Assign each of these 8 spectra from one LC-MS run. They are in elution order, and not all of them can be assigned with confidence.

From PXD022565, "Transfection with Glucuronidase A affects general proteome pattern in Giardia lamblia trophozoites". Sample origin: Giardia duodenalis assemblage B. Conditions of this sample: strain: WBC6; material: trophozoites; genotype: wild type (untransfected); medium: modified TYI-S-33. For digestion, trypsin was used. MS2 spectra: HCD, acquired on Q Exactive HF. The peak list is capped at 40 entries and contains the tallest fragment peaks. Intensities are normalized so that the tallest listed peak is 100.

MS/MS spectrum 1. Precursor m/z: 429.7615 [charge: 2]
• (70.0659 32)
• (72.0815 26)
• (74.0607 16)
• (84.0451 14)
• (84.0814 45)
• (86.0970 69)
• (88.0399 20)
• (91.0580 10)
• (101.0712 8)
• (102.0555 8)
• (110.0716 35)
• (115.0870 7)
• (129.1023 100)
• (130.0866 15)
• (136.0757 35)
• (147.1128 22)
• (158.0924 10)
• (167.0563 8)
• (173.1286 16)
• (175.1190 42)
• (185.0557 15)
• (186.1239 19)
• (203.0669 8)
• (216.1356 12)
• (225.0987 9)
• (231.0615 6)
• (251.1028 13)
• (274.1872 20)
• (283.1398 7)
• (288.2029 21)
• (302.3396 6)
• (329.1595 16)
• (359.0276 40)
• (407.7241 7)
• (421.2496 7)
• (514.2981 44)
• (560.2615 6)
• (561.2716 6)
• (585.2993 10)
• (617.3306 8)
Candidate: RVELSVR
Posterior probability: 0.40
Assignments: immonium V 72.0815 | immonium E-18 84.0451 | immonium L/I 86.0970 | immonium E 102.0555 | y1-17 158.0924 | y1 175.1190 | y2 274.1872 | p-17^2 421.2496

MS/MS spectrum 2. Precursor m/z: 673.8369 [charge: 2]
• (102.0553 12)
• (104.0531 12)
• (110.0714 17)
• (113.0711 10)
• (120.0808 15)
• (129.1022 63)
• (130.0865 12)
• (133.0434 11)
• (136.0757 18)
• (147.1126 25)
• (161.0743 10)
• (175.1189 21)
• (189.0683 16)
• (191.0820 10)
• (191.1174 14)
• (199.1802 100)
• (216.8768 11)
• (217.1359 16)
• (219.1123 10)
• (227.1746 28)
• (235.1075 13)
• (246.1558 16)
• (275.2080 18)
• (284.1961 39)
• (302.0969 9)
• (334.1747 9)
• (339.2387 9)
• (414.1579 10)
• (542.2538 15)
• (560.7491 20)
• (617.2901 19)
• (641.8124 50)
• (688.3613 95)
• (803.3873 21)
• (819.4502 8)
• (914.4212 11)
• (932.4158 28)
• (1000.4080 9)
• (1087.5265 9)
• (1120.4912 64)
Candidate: LLGMEDPSNDKK
Posterior probability: 0.99
Monoisotopic mass: 1345.6548 Da
Backbone bonds with an ion: 7 of 11
Assignments: immonium E 102.0553 | immonium M 104.0531 | y1-18 129.1022 | y1-17 130.0865 | y1 147.1126 | int GM-28 161.0743 | int GM 189.0683 | a2 199.1802 | b2 227.1746 | y2 275.2080 | b3 284.1961 | int DPSN 414.1579 | int PSNDK 542.2538 | y10^2 560.7491 | y11^2 617.2901 | y6 688.3613 | y7 803.3873 | y8-18 914.4212 | y10 1120.4912

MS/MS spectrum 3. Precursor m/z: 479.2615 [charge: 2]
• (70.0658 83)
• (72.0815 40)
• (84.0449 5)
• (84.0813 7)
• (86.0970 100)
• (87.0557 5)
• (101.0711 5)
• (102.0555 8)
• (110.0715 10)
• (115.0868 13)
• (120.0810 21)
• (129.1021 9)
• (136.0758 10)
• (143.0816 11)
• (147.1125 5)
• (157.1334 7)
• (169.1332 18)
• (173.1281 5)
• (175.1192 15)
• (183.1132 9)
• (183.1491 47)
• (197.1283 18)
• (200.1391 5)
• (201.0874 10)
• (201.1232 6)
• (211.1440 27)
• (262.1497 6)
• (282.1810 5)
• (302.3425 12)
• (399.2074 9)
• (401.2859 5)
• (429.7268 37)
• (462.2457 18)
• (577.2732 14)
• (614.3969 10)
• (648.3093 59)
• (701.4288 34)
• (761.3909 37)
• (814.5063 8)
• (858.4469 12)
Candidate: VPLADTWR
Posterior probability: 0.99
Monoisotopic mass: 956.5080 Da
Backbone bonds with an ion: 6 of 7
Assignments: immonium P 70.0658 | immonium V 72.0815 | immonium L/I 86.0970 | a2 169.1332 | y1 175.1192 | int PL-28 183.1491 | b2 197.1283 | int PL 211.1440 | int PLA 282.1810 | y7^2 429.7268 | y3 462.2457 | y4 577.2732 | y5 648.3093 | y6 761.3909 | y7 858.4469

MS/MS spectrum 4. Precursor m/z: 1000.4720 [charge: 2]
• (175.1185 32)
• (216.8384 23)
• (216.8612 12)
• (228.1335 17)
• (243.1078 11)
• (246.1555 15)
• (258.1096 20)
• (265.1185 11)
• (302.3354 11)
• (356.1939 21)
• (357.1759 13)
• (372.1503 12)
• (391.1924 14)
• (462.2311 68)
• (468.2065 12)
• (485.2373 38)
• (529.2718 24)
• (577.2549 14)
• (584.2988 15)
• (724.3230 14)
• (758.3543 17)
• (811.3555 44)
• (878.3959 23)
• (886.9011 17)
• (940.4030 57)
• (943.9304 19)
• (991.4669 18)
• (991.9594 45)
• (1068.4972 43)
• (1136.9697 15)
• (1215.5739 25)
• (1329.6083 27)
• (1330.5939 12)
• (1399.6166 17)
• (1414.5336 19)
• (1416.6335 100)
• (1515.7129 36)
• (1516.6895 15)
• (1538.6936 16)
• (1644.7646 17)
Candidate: LNQEVSNFKESFDASER
Posterior probability: 0.99
Monoisotopic mass: 1998.9283 Da
Backbone bonds with an ion: 15 of 16
Assignments: y1 175.1185 | b2 228.1335 | int NQ 243.1078 | int QE 258.1096 | b3 356.1939 | int QEV 357.1759 | int NQE 372.1503 | y3 391.1924 | y4 462.2311 | b4-17 468.2065 | b4 485.2373 | y5 577.2549 | b5 584.2988 | y6 724.3230 | y13^2 758.3543 | y7 811.3555 | y15-17^2 878.3959 | y15^2 886.9011 | y8 940.4030 | y16^2 943.9304 | p-18^2 991.4669 | p-17^2 991.9594 | y9 1068.4972 | y10 1215.5739 | y11 1329.6083 | y12-17 1399.6166 | y12 1416.6335 | y13 1515.7129 | b13 1538.6936 | y14 1644.7646

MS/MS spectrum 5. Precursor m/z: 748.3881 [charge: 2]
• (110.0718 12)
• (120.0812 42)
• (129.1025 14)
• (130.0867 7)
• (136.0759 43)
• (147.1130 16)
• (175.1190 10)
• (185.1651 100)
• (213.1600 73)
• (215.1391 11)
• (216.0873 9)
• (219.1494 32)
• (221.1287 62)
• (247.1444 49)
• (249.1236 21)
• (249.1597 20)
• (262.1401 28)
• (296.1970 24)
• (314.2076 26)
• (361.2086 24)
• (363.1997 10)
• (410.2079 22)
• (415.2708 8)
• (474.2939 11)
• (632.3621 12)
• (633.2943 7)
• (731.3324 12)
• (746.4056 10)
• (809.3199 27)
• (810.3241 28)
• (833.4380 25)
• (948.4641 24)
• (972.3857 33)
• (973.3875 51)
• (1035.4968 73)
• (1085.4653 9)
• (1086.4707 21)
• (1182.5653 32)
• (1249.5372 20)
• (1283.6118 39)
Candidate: VLTFSDSNGTIVDK
Posterior probability: 0.99
Monoisotopic mass: 1494.7566 Da
Backbone bonds with an ion: 11 of 13
Assignments: immonium F 120.0812 | y1-18 129.1025 | y1-17 130.0867 | y1 147.1130 | a2 185.1651 | b2 213.1600 | int LT 215.1391 | int TF-28 221.1287 | int TF 249.1236 | y2 262.1401 | b3-18 296.1970 | b3 314.2076 | y3 361.2086 | y4 474.2939 | y6 632.3621 | y7 746.4056 | y8 833.4380 | y9 948.4641 | y10 1035.4968 | y11 1182.5653 | y12 1283.6118
Likely co-fragmented peptide: VFYIYGC(cam)NDSTR [z=2] - y1 175.1190 | b2 247.1444 | y3 363.1997 | b3 410.2079 | y7 809.3199 | y8 972.3857 | y9 1085.4653

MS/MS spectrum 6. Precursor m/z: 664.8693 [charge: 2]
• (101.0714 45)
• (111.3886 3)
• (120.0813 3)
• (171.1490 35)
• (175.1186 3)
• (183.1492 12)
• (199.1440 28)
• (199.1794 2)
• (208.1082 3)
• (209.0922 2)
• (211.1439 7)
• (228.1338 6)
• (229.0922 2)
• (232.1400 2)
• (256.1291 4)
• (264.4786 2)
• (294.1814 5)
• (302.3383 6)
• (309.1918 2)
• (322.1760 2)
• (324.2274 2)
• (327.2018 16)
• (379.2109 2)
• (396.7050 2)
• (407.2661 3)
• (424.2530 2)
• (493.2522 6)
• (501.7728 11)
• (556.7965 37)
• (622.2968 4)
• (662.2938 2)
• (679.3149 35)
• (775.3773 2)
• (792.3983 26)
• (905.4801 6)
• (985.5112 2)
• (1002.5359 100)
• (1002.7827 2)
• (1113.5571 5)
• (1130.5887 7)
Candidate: VVQPILGENFGR
Posterior probability: 0.99
Monoisotopic mass: 1327.7248 Da
Backbone bonds with an ion: 10 of 11
Assignments: immonium Q 101.0714 | immonium F 120.0813 | a2 171.1490 | y1 175.1186 | int PI-28 183.1492 | b2 199.1440 | int PI 211.1439 | int VQ 228.1338 | y2 232.1400 | b3-18 309.1918 | int PIL 324.2274 | b3 327.2018 | y3 379.2109 | y7^2 396.7050 | b4 424.2530 | y4 493.2522 | y9^2 501.7728 | y10-18^2 556.7965 | y5 622.2968 | y6-17 662.2938 | y6 679.3149 | y7-17 775.3773 | y7 792.3983 | y8 905.4801 | y9-17 985.5112 | y9 1002.5359 | y10-17 1113.5571 | y10 1130.5887

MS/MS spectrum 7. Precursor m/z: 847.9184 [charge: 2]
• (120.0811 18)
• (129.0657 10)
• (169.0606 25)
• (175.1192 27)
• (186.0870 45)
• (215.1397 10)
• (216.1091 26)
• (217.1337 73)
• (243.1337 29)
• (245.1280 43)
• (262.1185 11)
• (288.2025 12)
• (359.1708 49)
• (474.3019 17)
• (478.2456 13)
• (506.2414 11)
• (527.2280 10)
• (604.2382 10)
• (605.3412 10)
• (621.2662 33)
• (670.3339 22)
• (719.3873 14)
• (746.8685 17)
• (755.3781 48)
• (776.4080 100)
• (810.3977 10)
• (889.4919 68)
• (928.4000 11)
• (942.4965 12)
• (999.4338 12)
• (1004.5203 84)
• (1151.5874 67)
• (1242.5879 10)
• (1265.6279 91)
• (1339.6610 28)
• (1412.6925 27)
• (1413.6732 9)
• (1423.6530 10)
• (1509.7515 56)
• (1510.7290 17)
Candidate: GQPFNFDIGNMSVIR
Posterior probability: 0.99
Monoisotopic mass: 1693.8246 Da
Backbone bonds with an ion: 12 of 14
Assignments: immonium F 120.0811 | b2-17 169.0606 | y1 175.1192 | b2 186.0870 | int PF-28 217.1337 | int PF 245.1280 | int FN 262.1185 | y2 288.2025 | int PFN 359.1708 | y4 474.3019 | int PFNF 506.2414 | b5-17 527.2280 | y5 605.3412 | int PFNFD 621.2662 | y6 719.3873 | y13-17^2 746.8685 | y13^2 755.3781 | y7 776.4080 | y14-18^2 810.3977 | y8 889.4919 | y9 1004.5203 | y10 1151.5874 | y11 1265.6279 | y12 1412.6925 | y13 1509.7515

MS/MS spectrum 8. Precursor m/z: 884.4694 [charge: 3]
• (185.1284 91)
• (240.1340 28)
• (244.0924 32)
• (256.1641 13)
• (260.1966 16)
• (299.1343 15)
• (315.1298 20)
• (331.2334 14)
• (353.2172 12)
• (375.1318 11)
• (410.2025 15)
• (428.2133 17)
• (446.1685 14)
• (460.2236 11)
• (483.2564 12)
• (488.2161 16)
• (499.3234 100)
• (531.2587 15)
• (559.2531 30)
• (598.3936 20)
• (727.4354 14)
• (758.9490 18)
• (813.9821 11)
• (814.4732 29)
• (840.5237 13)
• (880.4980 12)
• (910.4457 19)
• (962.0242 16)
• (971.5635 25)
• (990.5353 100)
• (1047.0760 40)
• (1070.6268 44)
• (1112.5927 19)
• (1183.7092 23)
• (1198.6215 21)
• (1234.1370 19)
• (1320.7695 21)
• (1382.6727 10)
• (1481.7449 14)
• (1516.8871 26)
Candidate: IAAGDMLGYDQPVHIVMLEVPAALK
Posterior probability: 0.99
Monoisotopic mass: 2650.3863 Da
Backbone bonds with an ion: 18 of 24
Assignments: b2 185.1284 | int PAA 240.1340 | int DQ 244.0924 | b3 256.1641 | y2 260.1966 | int AAGD 315.1298 | y3 331.2334 | int PAAL 353.2172 | int AGDM 375.1318 | b5-18 410.2025 | b5 428.2133 | y5 499.3234 | a6 531.2587 | b6 559.2531 | y6 598.3936 | y7 727.4354 | y14^2 758.9490 | y8 840.5237 | y16^2 880.4980 | y17^2 962.0242 | y9 971.5635 | y18^2 990.5353 | y19^2 1047.0760 | y10 1070.6268 | y20^2 1112.5927 | y11 1183.7092 | y22^2 1198.6215 | y23^2 1234.1370 | y12 1320.7695 | y14 1516.8871